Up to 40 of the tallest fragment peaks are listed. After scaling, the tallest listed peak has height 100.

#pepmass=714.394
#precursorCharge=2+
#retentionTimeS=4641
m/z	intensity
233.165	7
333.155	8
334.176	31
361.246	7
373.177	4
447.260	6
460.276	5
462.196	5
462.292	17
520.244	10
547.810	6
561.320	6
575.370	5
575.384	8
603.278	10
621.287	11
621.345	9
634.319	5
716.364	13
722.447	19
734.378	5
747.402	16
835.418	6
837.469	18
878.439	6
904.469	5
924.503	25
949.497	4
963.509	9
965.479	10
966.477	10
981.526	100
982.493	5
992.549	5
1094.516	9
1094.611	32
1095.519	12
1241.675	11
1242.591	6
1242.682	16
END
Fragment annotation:
334.176 b3
361.246 y3
447.260 b4
462.292 y4
547.810 y10++
575.370 y5
621.345 y11++
722.447 y6
837.469 y7
924.503 y8
963.509 y9-H2O
966.477 b9
981.526 y9
1094.611 y10
1241.675 y11
1242.682 y11 isotope
Putative peptide: SVFLGSDFITITK, 0.99
Formula: C67H106N14O20
Calculated mass: 1426.7708 Da
Intensity explained: 64%
Backbone bonds with an ion: 9 of 12
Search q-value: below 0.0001
Precursor neutral mass: 1426.773 Da
Residues the ladder does not order: S1-V2, I11-K13
Probable co-eluting peptide: NAFESMWTELAK, 2+, precursor 713.84. Ions: b3 333.155, y4 460.276, b4 462.196, y5 561.320, y6 747.402, y7 878.439, y8 965.479, y9 1094.516

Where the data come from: Sample species: Adineta vaga. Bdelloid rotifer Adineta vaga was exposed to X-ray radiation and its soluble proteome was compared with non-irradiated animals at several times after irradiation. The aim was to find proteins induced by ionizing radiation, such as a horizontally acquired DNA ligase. Recorded for this sample: material: whole animal soluble protein extract. Enzyme used for proteolysis: trypsin. Instrument for these spectra: timsTOF Pro.